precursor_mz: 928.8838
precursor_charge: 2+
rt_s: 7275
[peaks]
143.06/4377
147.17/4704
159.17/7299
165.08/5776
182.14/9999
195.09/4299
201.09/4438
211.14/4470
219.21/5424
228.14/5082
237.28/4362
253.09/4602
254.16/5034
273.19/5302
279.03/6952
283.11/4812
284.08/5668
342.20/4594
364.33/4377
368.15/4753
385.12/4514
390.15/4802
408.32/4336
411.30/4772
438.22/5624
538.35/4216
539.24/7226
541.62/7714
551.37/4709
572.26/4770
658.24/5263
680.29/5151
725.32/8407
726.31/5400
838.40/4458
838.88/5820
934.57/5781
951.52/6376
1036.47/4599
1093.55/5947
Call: GNDDHWIIDTDYETY (confidence 0.90)
Modified residues: none; Elemental formula: C82H109N19O31; Calculated monoisotopic mass: 1855.7537 Da; Mass error: -0.3 ppm; Bond coverage: 6 of 14; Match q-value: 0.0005; Neutral mass: 1855.753 Da
Peak assignments: 182.14 (y1) | 725.32 (b6) | 159.17 (W immonium) | 539.24 (b5) | 951.52 (b8) | 283.11 (y2) | 385.12 (b4-NH3) | 838.40 (b7)

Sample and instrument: Proteins were cut into peptides with trypsin. Fragmentation used: HCD. Expect fragment mass errors of up to 0.5 m/z.